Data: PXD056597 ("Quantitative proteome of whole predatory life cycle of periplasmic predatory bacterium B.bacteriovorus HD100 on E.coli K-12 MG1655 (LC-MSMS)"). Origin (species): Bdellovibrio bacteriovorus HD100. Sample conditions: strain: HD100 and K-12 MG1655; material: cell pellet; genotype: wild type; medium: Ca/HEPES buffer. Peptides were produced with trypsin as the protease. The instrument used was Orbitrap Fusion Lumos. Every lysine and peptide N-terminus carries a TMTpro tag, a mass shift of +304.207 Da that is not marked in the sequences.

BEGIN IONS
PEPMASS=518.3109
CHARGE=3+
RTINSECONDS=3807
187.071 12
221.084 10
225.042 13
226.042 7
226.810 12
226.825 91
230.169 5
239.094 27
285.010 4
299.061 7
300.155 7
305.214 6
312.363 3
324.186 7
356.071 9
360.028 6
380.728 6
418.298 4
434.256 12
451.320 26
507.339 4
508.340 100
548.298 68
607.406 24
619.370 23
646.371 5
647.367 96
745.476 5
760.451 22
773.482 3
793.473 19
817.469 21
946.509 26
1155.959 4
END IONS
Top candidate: ENVLGEVGK
Match probability: 99%
Mods: only the fixed ones; Elemental formula: C56[13C]14H119N13[15N]4O21; Precursor mass error: -0.6 ppm; Cleavages seen: 8 of 8; Species: Bdellovibrio bacteriovorus; Residues the ladder does not order: none
Fragment assignments:
508.340  y2
647.367  b3
548.298  b2
451.320  y1
946.509  b6
607.406  y3
619.370  a3
760.451  b4
817.469  b5
793.473  y5
187.071  int GE
434.256  b1
300.155  int LGE
305.214  tag ion